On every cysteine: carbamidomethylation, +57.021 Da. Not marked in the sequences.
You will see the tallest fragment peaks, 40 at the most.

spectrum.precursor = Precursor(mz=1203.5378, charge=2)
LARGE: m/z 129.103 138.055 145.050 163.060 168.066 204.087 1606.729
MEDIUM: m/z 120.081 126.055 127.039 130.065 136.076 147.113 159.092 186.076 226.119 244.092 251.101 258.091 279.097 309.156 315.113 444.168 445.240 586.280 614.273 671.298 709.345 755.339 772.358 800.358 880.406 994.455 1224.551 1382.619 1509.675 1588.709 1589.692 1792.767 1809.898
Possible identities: {"LGPCWWPGEVTENGPEDFTSK": "90%"}
Elemental formula: C108H152N26O35S
Monoisotopic mass: 2405.0634 Da
Matched intensity: 41%
Bonds covered: 7 of 20
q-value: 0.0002
Protein match: PWWP domain-containing protein (GEV33_003396, A0A8J6LFC9)
Protein positions: 252-272
Order taken from the database: L1-W5, G8-V10, T11-E12, G14-S20
Matched peaks: 147.113 -> y1 +K; 880.406 -> y8; 994.455 -> y9 +N; 1224.551 -> y11 +TE; 1509.675 -> y14 +GEV; 755.339 -> y14^2; 1606.729 -> y15 +P; 614.273 -> b5; 800.358 -> b6 +W; 129.103 -> y1-H2O; 1588.709 -> y15-H2O; 1589.692 -> y15-NH3; 586.280 -> a5; 772.358 -> a6; 315.113 -> int(GPC); 444.168 -> int(PCW); 120.081 -> imm(F); 159.092 -> imm(W)

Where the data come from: The material is from Tenebrio molitor. Sample conditions: material: ovary; time: 1 days post-eclosion. The protein sample was treated with trypsin for digestion. Precursors were fragmented using HCD; instrument: Q Exactive HF.